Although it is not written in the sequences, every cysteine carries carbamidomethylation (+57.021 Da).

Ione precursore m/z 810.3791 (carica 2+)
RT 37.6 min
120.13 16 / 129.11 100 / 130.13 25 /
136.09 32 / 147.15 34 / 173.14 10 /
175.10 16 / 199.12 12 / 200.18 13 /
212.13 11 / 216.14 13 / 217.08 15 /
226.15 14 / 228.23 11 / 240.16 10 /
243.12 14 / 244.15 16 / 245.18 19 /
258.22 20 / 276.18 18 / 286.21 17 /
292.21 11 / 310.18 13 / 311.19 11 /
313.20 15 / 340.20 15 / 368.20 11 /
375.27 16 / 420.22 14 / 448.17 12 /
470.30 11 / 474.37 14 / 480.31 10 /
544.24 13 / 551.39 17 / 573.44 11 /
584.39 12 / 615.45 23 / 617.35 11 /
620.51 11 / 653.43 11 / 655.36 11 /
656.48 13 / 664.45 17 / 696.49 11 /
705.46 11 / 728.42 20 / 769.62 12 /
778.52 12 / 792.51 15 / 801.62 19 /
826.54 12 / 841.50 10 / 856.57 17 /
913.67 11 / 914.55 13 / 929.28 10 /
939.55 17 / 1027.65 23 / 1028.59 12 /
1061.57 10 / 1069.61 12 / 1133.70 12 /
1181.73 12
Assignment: FPNQNYQIASM[+15.9949]YK
How sure: 99%
Modified residues: oxidation on M11 | Precursor error: -0.8 ppm | Matched intensity: 34% | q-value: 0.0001 | From protein: Vitelline membrane outer layer protein 1 homolog (A0A913WQK0) | Protein positions: 83-95 | Taxon: Exaiptasia diaphana | Precursor neutral mass: 1618.744 Da | Order not fixed by the main ion series: F1-P2, N3-Q4, N5-Y6, S10-M11
Matched peaks:
129.11 → y_1-H2O
136.09 → immonium Y
147.15 → y_1
217.08 → a_2
245.18 → b_2
292.21 → y_2-H2O
310.18 → y_2
470.30 → b_4-NH3
544.24 → y_4
615.45 → y_5
728.42 → y_6
801.62 → precursor-H2O++
856.57 → y_7
1133.70 → y_9

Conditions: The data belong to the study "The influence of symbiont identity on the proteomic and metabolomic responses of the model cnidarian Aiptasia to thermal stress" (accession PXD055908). The sample derives from Exaiptasia diaphana. Sample details: material: host tissue fraction (symbionts removed). The digesting enzyme was trypsin. Spectra were acquired by HCD fragmentation; the instrument was Orbitrap Fusion Lumos. Fragment masses are of low resolution, good to about 0.5 m/z.